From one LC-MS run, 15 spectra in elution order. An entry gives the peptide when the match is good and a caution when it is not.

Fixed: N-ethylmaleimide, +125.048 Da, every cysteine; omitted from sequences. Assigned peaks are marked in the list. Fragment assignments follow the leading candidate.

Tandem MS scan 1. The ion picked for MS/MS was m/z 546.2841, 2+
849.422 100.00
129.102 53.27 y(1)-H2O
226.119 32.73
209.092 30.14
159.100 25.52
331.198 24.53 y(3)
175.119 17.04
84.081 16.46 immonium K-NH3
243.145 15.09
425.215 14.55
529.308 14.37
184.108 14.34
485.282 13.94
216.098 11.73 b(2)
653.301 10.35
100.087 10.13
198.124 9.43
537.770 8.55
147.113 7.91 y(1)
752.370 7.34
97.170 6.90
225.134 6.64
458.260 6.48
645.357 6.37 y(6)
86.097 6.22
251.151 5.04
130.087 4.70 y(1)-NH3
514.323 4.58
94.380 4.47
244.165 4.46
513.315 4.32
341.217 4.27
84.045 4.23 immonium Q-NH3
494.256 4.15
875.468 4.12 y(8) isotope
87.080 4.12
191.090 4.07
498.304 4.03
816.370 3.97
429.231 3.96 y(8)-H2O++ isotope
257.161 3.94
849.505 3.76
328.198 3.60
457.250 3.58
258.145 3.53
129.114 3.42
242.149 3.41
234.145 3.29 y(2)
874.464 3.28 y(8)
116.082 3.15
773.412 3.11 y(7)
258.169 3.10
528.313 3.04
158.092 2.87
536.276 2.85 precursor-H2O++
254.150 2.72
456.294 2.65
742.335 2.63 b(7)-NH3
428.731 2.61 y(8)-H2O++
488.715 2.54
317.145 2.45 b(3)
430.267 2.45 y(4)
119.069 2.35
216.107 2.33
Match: TNTQSQVPSK as its M+2 isotope (90%)

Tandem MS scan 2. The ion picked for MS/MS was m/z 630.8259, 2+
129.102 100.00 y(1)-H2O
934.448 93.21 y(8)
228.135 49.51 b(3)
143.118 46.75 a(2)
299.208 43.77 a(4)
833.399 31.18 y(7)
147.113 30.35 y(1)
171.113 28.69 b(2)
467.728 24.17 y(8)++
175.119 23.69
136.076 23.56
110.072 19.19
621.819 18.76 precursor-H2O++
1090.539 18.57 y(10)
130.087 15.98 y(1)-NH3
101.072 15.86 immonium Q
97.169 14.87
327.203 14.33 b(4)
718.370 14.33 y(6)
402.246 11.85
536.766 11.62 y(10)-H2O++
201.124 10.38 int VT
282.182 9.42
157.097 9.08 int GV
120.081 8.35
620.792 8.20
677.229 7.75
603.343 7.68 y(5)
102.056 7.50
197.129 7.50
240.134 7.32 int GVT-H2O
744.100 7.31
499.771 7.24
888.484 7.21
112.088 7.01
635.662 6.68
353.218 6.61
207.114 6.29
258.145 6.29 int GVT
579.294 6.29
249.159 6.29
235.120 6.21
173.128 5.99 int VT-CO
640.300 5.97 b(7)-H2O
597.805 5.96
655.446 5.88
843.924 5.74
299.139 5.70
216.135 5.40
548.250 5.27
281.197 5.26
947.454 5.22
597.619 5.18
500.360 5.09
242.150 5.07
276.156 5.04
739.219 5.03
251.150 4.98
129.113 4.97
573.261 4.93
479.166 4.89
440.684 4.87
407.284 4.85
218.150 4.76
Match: GLGVTN[Deamidated]DQTNIK (98%)

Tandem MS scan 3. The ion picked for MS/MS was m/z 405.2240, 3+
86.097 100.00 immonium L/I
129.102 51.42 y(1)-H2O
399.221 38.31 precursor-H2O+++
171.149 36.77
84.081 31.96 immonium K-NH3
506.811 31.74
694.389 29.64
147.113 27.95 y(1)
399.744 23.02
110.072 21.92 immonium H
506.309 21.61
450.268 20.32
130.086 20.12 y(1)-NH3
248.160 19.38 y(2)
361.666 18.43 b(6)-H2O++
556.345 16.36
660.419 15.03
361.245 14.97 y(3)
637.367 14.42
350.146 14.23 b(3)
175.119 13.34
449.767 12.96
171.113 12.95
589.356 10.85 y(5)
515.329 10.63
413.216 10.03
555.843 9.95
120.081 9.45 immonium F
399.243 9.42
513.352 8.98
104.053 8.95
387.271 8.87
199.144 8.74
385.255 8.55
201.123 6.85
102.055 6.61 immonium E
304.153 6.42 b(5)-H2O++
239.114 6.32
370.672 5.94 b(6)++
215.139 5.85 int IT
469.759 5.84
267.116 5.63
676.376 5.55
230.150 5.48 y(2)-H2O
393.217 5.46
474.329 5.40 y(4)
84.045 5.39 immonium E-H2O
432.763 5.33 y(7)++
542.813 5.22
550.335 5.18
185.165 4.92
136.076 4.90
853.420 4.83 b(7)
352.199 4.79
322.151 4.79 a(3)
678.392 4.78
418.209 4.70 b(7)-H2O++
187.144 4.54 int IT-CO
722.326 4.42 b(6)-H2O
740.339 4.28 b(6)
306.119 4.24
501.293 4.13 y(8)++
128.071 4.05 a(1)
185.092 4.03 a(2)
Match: [Delta:H(2)C(2)]-EGHFKDIITK (80%)

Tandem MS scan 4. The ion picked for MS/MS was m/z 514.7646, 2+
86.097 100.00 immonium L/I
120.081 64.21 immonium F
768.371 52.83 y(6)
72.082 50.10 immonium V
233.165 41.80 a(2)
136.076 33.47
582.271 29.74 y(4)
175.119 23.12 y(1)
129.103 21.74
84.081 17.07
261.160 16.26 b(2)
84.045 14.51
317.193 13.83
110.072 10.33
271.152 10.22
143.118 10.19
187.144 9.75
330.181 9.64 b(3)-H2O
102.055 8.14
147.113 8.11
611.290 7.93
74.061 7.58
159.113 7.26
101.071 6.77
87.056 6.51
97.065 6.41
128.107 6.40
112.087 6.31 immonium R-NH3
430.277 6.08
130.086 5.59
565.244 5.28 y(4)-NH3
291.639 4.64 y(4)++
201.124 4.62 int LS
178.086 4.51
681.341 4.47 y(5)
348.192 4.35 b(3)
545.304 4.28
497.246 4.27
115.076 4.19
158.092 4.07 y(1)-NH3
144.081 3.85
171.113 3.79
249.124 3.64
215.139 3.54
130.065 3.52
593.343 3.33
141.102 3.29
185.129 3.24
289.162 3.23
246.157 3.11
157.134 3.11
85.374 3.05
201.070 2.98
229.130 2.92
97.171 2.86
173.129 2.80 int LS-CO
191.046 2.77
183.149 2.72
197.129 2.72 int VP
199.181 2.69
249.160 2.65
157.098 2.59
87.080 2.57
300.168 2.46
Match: FLSVPM[Dioxidation]FR (85%)

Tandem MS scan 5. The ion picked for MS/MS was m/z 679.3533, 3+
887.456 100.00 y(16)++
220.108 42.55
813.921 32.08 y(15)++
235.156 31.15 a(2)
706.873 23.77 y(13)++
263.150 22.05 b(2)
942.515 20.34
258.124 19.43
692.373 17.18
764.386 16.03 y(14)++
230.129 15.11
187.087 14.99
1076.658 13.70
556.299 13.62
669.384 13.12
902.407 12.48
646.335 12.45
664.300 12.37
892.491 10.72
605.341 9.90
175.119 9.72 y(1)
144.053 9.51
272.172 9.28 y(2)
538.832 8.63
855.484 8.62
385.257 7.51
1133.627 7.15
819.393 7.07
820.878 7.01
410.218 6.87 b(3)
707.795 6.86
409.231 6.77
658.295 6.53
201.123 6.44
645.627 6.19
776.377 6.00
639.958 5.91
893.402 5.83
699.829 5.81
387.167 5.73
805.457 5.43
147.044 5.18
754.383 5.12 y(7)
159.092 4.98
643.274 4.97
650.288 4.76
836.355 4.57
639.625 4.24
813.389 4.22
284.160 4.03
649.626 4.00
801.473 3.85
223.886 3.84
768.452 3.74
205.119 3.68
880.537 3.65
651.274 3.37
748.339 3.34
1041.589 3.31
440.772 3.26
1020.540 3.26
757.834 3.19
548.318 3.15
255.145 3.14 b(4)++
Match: [Delta:H(2)C(2)]-VHFVDGANFLRPNSPSPR (35%)

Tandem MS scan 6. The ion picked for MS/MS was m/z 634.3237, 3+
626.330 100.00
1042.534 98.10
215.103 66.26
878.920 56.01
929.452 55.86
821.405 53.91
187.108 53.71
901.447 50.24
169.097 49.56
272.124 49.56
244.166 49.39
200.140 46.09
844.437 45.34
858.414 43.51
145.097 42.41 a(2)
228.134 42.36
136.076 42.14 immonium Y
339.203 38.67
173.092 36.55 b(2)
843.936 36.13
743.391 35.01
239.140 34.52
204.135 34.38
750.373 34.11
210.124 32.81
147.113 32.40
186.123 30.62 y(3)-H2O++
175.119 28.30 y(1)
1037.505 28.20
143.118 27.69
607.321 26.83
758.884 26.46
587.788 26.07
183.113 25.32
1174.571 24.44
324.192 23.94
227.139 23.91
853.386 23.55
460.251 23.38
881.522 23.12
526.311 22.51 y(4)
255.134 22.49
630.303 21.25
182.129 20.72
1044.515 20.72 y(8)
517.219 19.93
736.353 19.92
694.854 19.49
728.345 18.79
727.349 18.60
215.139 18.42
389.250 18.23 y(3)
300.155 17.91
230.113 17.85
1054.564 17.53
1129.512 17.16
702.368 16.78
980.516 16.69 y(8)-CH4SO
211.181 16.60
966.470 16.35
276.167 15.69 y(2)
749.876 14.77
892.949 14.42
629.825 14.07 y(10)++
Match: TATGFYTIEEM[Oxidation]IHITR as its M+2 isotope (75%)

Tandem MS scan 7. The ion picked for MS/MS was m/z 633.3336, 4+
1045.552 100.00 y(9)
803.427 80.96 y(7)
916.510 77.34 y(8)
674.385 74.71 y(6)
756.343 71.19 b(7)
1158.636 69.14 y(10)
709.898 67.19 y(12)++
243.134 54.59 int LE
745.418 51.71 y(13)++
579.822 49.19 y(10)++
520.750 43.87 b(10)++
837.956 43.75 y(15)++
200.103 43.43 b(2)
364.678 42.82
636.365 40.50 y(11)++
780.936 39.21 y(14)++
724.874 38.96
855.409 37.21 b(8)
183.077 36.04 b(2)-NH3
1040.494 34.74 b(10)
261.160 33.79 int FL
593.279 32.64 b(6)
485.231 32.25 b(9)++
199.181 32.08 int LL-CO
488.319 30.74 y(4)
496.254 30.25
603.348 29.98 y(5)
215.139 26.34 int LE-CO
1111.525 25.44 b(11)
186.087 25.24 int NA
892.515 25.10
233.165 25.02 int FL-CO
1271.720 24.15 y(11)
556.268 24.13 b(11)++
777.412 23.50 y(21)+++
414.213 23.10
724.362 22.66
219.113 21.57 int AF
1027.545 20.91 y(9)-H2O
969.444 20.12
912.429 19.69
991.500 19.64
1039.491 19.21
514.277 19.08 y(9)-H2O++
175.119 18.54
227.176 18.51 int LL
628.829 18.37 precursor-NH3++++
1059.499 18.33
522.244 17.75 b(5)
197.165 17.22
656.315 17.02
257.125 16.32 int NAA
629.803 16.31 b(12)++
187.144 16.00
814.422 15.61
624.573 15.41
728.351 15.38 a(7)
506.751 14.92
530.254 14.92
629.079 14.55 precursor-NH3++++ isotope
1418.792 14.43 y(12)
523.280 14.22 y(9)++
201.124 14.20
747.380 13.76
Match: AQNAHAYVNAAFLLELEADNKVK as its M+1 isotope (99%)

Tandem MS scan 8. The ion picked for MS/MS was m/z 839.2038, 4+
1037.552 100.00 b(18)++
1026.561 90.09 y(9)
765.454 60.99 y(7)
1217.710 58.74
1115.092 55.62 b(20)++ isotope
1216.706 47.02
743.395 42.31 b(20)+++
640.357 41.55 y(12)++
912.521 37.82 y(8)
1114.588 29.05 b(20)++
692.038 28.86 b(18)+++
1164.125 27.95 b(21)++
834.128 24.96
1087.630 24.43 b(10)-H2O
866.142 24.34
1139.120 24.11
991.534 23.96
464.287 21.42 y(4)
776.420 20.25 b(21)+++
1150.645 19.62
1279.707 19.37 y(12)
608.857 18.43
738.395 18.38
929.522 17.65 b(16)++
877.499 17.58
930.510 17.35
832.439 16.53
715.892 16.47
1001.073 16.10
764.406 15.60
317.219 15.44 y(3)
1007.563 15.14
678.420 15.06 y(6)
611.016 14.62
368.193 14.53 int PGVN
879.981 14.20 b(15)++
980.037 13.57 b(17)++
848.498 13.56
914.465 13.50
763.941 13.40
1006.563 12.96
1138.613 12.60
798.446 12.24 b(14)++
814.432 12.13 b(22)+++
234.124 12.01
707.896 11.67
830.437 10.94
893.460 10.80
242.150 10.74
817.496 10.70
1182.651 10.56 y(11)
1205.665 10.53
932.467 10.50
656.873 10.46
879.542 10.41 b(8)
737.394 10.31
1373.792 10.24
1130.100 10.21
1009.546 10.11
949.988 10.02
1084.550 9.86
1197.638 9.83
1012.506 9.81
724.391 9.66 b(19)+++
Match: VDGLLRPKPEAYKQYVTDPGVNFSTIFIGK as its M+1 isotope (90%)

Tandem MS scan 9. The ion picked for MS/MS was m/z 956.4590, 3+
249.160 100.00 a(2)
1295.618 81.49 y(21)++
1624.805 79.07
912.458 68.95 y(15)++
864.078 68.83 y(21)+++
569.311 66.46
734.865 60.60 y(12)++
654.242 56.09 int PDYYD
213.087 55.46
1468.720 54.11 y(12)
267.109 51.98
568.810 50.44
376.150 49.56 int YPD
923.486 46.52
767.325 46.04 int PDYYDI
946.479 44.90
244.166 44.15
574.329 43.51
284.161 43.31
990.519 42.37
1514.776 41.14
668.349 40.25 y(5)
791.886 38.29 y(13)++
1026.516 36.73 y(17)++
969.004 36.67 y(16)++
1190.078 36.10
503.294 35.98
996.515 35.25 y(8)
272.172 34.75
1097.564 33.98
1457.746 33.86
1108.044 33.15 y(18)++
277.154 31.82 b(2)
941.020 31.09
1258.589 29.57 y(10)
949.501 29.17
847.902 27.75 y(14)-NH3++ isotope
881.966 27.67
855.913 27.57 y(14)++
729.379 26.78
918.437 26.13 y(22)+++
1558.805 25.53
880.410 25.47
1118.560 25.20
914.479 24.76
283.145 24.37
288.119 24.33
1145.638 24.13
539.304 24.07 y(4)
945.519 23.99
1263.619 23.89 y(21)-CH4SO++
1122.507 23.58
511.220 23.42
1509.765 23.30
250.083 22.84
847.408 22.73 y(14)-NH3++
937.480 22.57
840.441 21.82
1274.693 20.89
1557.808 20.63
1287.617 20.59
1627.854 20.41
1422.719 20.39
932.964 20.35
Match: IYPDYYDIIQNPIDM[Oxidation]NTIEHNIR as its M+1 isotope (99%)

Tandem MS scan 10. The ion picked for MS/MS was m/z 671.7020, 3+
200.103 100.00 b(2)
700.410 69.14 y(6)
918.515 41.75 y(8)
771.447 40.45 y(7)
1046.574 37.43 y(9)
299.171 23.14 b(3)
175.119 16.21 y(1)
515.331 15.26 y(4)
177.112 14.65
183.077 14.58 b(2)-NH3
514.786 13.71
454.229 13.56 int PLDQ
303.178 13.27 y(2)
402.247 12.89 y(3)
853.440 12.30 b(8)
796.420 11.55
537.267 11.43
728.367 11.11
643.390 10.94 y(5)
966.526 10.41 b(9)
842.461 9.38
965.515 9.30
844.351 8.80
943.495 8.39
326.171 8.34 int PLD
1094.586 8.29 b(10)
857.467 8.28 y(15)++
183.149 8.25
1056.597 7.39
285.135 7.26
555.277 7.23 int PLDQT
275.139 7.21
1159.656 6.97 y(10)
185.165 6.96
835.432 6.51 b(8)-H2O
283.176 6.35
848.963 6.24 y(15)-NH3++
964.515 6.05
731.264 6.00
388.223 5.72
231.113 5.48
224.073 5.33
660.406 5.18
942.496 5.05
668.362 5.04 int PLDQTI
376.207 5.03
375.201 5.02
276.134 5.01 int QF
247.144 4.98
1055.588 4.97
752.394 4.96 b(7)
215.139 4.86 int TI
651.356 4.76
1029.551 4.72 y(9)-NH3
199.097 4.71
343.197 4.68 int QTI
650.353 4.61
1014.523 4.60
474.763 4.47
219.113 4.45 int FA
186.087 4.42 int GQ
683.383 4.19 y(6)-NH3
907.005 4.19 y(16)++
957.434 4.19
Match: AQVPLDQTIQFAGQLVQR as its M+1 isotope (99%)

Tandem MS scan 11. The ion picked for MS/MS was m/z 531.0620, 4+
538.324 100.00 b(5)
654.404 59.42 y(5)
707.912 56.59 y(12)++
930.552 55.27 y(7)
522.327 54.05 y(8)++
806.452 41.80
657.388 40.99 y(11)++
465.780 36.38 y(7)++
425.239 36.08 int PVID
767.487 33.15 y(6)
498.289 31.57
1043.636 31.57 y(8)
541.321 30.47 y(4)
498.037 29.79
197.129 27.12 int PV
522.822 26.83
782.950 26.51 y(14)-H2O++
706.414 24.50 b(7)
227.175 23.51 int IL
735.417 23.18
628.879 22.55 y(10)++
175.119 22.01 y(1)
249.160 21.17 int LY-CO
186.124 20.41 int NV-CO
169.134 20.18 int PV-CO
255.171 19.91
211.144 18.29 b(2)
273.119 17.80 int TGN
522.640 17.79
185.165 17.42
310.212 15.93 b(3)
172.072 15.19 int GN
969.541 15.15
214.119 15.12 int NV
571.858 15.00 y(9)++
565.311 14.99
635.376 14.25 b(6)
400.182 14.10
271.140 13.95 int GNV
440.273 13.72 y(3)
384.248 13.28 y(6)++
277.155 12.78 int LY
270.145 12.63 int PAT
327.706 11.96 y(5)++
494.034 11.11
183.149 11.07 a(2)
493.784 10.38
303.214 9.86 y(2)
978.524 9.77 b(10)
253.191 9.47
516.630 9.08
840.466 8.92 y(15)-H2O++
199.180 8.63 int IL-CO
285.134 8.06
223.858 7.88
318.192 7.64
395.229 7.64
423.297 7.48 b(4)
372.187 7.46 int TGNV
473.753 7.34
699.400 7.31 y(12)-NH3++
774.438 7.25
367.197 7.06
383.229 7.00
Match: LPVIDPATGNVLYILTHKR as its M+1 isotope (98%)

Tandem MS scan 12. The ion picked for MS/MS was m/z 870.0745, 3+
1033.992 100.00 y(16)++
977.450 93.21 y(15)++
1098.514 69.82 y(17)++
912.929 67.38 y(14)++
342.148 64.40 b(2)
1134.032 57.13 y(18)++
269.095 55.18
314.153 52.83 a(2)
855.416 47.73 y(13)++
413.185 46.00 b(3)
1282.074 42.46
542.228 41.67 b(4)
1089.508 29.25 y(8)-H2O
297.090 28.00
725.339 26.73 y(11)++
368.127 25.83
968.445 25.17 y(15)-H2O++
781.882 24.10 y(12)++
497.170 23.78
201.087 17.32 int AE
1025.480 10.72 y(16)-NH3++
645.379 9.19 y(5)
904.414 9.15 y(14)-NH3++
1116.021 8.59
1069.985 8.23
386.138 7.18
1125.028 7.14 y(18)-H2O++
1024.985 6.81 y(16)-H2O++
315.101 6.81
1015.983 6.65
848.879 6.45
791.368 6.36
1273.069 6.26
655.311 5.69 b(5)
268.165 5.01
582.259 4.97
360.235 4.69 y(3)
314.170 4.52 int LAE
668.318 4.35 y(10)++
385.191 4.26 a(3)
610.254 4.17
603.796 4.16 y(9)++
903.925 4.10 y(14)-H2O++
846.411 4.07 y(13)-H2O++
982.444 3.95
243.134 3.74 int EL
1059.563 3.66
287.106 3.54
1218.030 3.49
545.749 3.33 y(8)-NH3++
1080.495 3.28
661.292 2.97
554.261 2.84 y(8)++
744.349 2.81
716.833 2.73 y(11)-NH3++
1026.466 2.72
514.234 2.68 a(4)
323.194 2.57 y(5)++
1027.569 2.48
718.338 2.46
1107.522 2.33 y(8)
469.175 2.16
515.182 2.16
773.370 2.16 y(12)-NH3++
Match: CLAELEDFINEVW[Dioxidation]EDREGRK (80%)

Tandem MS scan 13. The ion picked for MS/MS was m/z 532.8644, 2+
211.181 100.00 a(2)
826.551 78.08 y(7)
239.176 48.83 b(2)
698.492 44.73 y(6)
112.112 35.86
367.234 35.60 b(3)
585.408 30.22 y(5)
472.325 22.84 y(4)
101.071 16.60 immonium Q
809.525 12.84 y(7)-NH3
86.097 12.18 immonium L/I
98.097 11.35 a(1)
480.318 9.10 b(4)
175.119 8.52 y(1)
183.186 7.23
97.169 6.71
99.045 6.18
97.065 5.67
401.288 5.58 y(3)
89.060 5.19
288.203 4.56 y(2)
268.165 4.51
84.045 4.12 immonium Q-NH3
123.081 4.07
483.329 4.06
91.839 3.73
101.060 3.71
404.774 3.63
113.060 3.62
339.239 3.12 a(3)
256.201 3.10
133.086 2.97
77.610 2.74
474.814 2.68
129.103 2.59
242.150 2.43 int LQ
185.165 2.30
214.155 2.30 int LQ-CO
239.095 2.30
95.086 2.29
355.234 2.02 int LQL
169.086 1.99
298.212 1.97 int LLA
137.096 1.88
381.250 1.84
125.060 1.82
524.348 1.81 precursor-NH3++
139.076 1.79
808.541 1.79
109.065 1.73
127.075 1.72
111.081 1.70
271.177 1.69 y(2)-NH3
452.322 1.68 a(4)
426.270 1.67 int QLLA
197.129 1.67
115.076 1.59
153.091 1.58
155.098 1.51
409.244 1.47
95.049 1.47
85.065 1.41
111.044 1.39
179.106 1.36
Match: [Delta:H(2)C(2)]-VLQLLAILR (80%)

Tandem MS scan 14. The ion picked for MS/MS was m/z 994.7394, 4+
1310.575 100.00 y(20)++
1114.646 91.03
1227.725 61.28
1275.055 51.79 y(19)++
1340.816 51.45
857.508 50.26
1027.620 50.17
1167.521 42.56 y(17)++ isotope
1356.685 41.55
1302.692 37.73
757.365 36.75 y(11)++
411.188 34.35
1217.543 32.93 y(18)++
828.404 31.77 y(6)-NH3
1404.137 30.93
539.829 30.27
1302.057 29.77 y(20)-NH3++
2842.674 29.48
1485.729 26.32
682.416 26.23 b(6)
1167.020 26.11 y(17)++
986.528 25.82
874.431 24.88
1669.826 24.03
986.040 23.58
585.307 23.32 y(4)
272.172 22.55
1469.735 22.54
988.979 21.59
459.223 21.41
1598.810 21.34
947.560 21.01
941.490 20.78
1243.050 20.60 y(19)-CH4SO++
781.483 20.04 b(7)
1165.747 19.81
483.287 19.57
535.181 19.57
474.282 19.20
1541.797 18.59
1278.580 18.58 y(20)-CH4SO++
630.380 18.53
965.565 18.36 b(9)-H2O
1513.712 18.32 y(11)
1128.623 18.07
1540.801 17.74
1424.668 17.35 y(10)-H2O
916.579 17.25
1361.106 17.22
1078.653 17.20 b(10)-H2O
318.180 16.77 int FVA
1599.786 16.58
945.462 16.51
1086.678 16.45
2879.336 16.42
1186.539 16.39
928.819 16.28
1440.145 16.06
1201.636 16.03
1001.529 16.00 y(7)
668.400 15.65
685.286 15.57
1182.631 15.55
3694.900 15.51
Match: LVLEQVVTTIASVADTCESEFVAYYDRLM[Oxidation]PCLK as its M+3 isotope (90%)

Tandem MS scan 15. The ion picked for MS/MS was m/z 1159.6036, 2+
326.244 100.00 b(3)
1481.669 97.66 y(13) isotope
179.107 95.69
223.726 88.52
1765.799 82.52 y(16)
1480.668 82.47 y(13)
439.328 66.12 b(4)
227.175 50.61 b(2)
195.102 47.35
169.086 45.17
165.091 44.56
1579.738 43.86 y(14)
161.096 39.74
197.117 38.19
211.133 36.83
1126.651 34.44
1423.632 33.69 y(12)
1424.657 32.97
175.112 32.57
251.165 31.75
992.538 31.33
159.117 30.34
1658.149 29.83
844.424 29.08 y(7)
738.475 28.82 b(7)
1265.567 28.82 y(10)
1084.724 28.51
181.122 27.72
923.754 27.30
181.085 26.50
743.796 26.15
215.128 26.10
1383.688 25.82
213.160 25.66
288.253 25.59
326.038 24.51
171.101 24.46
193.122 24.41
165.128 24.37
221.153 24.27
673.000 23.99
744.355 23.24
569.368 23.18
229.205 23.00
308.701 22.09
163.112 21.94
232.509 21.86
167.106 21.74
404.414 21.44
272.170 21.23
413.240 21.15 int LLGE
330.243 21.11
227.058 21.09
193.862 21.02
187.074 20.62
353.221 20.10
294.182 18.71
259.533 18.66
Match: LIVLLGEVGGTEEYDVCAALK as its M+1 isotope (90%)

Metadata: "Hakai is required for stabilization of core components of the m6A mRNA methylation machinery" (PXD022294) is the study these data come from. This sample is of Drosophila melanogaster origin. Experimental condition: strain: S2R+; material: cells; genotype: control knockdown (lacZ dsRNA). Cleavage enzyme: trypsin. Fragmentation was carried out by HCD, with Q Exactive Plus as the instrument.